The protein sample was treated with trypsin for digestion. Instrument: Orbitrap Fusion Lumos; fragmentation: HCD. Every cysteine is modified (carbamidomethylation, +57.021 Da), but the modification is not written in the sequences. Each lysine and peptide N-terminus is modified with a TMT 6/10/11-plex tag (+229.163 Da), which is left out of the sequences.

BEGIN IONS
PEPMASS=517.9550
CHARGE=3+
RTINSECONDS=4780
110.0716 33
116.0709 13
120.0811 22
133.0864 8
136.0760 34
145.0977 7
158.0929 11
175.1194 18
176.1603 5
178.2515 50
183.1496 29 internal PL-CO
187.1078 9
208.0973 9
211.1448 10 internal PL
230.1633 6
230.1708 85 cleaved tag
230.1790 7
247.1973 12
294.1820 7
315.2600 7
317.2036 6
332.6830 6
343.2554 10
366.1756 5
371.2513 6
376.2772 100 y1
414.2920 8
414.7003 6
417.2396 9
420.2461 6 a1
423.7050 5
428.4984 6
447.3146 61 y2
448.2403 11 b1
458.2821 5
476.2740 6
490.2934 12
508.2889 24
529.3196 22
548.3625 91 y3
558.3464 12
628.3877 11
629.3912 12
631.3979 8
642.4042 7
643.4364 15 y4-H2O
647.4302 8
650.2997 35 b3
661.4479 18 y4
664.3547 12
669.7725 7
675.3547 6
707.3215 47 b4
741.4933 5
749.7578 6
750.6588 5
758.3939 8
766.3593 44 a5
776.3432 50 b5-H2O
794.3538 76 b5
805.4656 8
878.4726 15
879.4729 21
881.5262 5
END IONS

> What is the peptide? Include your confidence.
W(diox)SDGSPLTAK
Probability: 0.90

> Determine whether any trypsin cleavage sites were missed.
Count: 0.

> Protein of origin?
Extracellular solute-binding protein family 5 (Dhaf_3016, B8FZX8), residues 108 to 117.